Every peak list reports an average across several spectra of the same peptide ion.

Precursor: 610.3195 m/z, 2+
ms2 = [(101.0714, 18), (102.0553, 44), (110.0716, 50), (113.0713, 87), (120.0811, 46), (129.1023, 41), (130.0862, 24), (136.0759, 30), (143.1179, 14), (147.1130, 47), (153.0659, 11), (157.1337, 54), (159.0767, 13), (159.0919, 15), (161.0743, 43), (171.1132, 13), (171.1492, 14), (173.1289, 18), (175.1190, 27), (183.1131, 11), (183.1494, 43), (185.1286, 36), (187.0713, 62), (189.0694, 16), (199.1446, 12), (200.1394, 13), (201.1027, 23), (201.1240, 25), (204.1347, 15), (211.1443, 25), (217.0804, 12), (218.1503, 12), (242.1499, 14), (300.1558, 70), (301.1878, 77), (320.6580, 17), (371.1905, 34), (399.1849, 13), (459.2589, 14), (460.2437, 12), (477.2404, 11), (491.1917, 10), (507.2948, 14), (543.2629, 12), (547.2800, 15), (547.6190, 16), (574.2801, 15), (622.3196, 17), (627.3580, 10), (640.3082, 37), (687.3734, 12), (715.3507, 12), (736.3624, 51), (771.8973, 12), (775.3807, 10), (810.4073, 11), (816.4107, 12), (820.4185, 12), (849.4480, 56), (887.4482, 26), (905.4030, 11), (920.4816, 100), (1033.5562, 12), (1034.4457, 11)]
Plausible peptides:
1) (cm)-AGIALNDNFVK (confident)
Modified residues: carboxymethylation on the N-terminus
Elemental formula: C54H86N14O18
Calculated monoisotopic mass: 1218.6245 Da
Bonds covered: 7 of 10
Protein: Glyceraldehyde-3-phosphate dehydrogenase A (gapA, P0A9B2)
Organism: Escherichia coli
Order not fixed by the main ion series: A1-G2, N8-V10
Peak annotations: 102.0553 a1, 120.0811 immonium F, 129.1023 y1-H2O, 130.0862 y1-NH3, 147.1130 y1, 159.0767 a2, 187.0713 b2, 242.1499 internal GIA, 300.1558 b3, 371.1905 b4, 491.1917 internal NDNF, 507.2948 y4, 622.3196 y5, 736.3624 y6, 849.4480 y7, 920.4816 y8

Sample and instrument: In terms of species, the sample is from Escherichia coli. Dissociation method: HCD.